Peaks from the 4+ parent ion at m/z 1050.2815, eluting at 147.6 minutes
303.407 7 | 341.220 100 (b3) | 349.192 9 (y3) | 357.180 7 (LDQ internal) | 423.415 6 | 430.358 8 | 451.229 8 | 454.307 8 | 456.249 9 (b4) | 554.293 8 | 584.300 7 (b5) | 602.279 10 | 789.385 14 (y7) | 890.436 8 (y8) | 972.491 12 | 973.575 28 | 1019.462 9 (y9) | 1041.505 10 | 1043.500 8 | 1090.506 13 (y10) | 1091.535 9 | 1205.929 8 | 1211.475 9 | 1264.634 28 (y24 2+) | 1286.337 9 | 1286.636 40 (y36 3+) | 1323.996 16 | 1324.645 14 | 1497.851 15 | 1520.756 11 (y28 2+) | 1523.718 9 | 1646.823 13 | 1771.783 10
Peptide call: NLLDQGYGVVVHDIFPESVDDLRQ[Deamidated]LGAGVAETPDEVAMK 0.50; or NLLDQGYGVVVHDIFPESVDDLRQLGAGVAETPDEVAMK at M+1 0.25
A deamidated peptide is hard to tell from a heavier isotope of the unmodified one.
Precursor neutral mass: 4197.097 Da

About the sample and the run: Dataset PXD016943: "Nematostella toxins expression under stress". organism=Nematostella vectensis. Recorded for this sample: material: whole polyps (3 females pooled); strain: North Carolina population; treatment: control (20 °C, normal conditions). Peptides were generated by digestion with trypsin. Measured on Q Exactive (HCD).